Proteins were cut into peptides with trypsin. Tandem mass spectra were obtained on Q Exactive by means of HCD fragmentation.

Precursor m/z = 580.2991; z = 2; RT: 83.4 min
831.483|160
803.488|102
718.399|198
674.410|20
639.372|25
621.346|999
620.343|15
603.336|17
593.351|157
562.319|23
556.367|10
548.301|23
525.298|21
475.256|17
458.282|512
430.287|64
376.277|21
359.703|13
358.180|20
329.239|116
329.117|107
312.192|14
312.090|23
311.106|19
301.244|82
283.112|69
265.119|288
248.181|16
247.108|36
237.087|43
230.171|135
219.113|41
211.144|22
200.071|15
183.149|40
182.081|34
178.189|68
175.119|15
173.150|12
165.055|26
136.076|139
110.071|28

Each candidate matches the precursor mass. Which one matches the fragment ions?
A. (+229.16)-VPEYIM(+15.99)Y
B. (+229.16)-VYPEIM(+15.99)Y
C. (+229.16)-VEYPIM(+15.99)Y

(+229.16)-VEYPIM(+15.99)Y, candidate C.

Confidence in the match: confident
Assignments: {"b3": 621.346, "b2": 458.282, "y2-64": 265.119, "b4": 718.399, "b5": 831.483, "a3": 593.351, "imm(Y)": 136.076, "tag ion": 230.171, "b1": 329.239, "y2": 329.117, "a5": 803.488, "a1": 301.244, "a2": 430.287, "int PI-28": 183.149, "y1": 182.081, "parent-64(2+)": 548.301, "int PI": 211.144, "int PIM(+15.99)": 358.180, "y2-18": 311.106, "y4-64": 475.256, "b3-18": 603.336}